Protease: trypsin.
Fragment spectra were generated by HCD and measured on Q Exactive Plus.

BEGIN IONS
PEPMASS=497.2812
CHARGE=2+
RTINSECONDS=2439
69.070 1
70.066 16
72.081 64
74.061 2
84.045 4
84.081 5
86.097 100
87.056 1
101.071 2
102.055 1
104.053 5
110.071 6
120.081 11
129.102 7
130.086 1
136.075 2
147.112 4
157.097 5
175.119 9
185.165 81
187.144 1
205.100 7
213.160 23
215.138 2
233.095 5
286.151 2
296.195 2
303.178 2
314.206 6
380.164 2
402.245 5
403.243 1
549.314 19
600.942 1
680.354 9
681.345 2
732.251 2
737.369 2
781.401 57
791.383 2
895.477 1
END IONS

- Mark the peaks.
  * 72.081 = Imm-V
* 74.061 = Imm-T
* 84.045 = Imm-Q-NH3
* 86.097 = Imm-L/I
* 101.071 = Imm-Q
* 104.053 = Imm-M
* 120.081 = Imm-F
* 175.119 = y1
* 185.165 = a2
* 187.144 = IT-CO internal
* 205.100 = TM-CO internal
* 213.160 = b2
* 215.138 = IT internal
* 233.095 = TM internal
* 286.151 = y2-NH3
* 296.195 = b3-H2O
* 303.178 = y2
* 314.206 = b3
* 380.164 = TMF internal
* 402.245 = y3
* 549.314 = y4
* 680.354 = y5
* 781.401 = y6

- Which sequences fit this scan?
  - VITMFVQR (almost certain)